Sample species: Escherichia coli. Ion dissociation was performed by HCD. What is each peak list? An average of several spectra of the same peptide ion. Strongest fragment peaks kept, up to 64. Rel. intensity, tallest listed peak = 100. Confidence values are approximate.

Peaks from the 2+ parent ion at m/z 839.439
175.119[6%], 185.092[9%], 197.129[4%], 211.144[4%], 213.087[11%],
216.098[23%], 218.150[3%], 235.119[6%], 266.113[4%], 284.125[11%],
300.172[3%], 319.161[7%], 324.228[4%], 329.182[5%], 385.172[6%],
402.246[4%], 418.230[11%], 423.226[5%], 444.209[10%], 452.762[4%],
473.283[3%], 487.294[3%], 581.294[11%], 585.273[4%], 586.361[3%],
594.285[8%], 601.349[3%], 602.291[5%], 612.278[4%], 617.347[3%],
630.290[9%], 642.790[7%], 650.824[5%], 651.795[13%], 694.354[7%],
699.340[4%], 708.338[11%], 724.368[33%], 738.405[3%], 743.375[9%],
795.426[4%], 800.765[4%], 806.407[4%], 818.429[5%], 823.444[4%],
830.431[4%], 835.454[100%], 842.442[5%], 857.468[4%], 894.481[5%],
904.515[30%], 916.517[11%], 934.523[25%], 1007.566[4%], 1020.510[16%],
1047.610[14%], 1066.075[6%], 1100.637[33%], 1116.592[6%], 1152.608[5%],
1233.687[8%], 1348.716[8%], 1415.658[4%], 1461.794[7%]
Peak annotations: 175.119 -> y1 | 402.246 -> y3 | 418.230 -> y7(2+) | 473.283 -> y4 | 601.349 -> y5 | 617.347 -> y10(2+) | 738.405 -> y6 | 743.375 -> b13-18(2+) | 818.429 -> y7-17 | 830.431 -> precursor-18(2+) | 835.454 -> y7 | 934.523 -> y8 | 1047.610 -> y9 | 1233.687 -> y10 | 1348.716 -> y11 | 1461.794 -> y12
Interpretation: SQ(deam)LDWLVPHQANLR (confidence 0.99)
PTMs: deamidation on Q2 | Elemental formula: C75H116N22O22 | Calculated monoisotopic mass: 1676.8635 Da | Share of listed intensity explained: 35% | Cleavages seen: 11 of 13 | Organism: Escherichia coli